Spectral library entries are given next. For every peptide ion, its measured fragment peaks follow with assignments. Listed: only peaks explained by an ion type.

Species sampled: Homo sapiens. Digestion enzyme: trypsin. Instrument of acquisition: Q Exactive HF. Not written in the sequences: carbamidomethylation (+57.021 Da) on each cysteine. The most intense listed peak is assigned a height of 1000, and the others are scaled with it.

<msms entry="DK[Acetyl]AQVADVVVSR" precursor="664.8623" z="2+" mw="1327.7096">
<m_z>126.091 286.138 357.174 435.219 559.361 745.421 844.489 972.559 1043.571</m_z>
<int>1000 564 374 351 298 327 459 263 342</int>
<annotation>"imm. K(ac)-NH3" "b2" "b3" "b8++" "y5" "y7" "y8" "y9" "y10"</annotation>
</msms>
Certainty: near certain, 99%